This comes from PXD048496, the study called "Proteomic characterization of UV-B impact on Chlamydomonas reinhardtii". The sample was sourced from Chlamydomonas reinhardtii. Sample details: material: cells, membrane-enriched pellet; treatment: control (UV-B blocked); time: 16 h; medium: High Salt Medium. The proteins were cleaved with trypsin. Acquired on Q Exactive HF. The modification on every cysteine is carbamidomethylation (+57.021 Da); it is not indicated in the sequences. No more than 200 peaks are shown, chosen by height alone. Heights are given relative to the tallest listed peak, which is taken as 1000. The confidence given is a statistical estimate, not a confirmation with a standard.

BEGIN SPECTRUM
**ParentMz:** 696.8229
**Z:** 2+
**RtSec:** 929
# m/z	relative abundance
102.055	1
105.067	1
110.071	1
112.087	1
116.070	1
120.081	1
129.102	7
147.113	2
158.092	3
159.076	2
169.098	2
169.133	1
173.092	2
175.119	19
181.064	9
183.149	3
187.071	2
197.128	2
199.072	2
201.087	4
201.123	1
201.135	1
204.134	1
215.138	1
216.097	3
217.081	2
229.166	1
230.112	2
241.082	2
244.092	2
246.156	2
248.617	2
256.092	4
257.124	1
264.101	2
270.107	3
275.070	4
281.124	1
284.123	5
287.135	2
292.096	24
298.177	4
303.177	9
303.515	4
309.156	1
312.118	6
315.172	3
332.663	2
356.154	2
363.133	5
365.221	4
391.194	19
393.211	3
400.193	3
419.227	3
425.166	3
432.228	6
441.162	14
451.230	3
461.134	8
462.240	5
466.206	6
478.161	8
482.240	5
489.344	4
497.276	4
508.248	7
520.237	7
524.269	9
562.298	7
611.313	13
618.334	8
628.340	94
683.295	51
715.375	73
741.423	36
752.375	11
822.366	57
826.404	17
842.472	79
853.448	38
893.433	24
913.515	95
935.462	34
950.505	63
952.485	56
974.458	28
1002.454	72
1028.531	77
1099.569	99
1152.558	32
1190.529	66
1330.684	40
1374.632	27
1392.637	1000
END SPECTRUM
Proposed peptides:
1. [Gln->pyro-Glu]-QEAEIRYESER (confidence 99%)
Share of listed intensity explained: 57%; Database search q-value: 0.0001; Neutral mass: 1391.631 Da; Residues the ladder does not order: Q1-E2, I5-R6, S9-E10
Peak assignments:
1392.637,parent
1002.454,b8
822.366,y6-NH3
952.485,y7
683.295,y5
935.462,y7-NH3
1152.558,y9
974.458,a8
175.119,y1
391.194,y3
441.162,b4
520.237,y4
312.118,b3
284.123,a3
158.092,y1-NH3
287.135,y2-NH3
241.082,b2
102.055,E immonium
112.087,R-NH3 immonium